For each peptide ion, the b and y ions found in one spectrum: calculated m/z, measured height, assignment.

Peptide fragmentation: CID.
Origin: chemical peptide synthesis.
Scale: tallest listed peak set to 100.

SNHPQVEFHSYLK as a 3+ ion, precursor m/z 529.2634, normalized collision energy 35
    mz:202.082 | ab:3 | ion:b2+
    mz:260.197 | ab:1 | ion:y2+
    mz:324.179 | ab:6 | ion:y5++
    mz:339.141 | ab:9 | ion:b3+
    mz:396.685 | ab:1 | ion:b7++
    mz:397.713 | ab:26 | ion:y6++
    mz:423.260 | ab:1 | ion:y3+
    mz:462.235 | ab:30 | ion:y7++
    mz:470.220 | ab:2 | ion:b8++
    mz:510.292 | ab:19 | ion:y4+
    mz:511.769 | ab:18 | ion:y8++
    mz:538.749 | ab:2 | ion:b9++
    mz:564.253 | ab:3 | ion:b5+
    mz:575.798 | ab:1 | ion:y9++
    mz:582.265 | ab:5 | ion:b10++
    mz:624.325 | ab:100 | ion:y10++
    mz:647.351 | ab:10 | ion:y5+
    mz:663.321 | ab:8 | ion:b6+
    mz:692.854 | ab:22 | ion:y11++
    mz:720.339 | ab:10 | ion:b12++
    mz:792.363 | ab:12 | ion:b7+
    mz:794.420 | ab:8 | ion:y6+
    mz:923.462 | ab:4 | ion:y7+
    mz:939.432 | ab:3 | ion:b8+
    mz:1022.531 | ab:4 | ion:y8+
    mz:1150.589 | ab:1 | ion:y9+

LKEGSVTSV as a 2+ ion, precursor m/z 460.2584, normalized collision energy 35
    mz:205.118 | ab:43 | ion:y2+
    mz:242.186 | ab:57 | ion:b2+
    mz:306.166 | ab:30 | ion:y3+
    mz:358.203 | ab:2 | ion:b7++
    mz:371.229 | ab:8 | ion:b3+
    mz:401.719 | ab:18 | ion:b8++
    mz:405.234 | ab:10 | ion:y4+
    mz:428.250 | ab:19 | ion:b4+
    mz:492.266 | ab:9 | ion:y5+
    mz:515.282 | ab:11 | ion:b5+
    mz:549.288 | ab:6 | ion:y6+
    mz:614.351 | ab:50 | ion:b6+
    mz:678.330 | ab:100 | ion:y7+
    mz:715.398 | ab:67 | ion:b7+
    mz:802.430 | ab:37 | ion:b8+
    mz:806.425 | ab:18 | ion:y8+

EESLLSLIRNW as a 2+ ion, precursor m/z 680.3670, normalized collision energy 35
    mz:205.097 | ab:1 | ion:y1+
    mz:259.092 | ab:3 | ion:b2+
    mz:319.140 | ab:6 | ion:y2+
    mz:394.724 | ab:12 | ion:y6++
    mz:459.209 | ab:2 | ion:b4+
    mz:475.241 | ab:79 | ion:y3+
    mz:507.808 | ab:3 | ion:y8++
    mz:521.301 | ab:2 | ion:b9++
    mz:551.324 | ab:17 | ion:y9++
    mz:572.293 | ab:17 | ion:b5+
    mz:578.322 | ab:14 | ion:b10++
    mz:588.325 | ab:100 | ion:y4+
    mz:615.846 | ab:11 | ion:y10++
    mz:659.325 | ab:26 | ion:b6+
    mz:701.409 | ab:26 | ion:y5+
    mz:772.409 | ab:18 | ion:b7+
    mz:788.441 | ab:69 | ion:y6+
    mz:885.493 | ab:16 | ion:b8+
    mz:901.525 | ab:25 | ion:y7+
    mz:1014.609 | ab:2 | ion:y8+
    mz:1041.594 | ab:12 | ion:b9+
    mz:1101.641 | ab:4 | ion:y9+
    mz:1155.637 | ab:9 | ion:b10+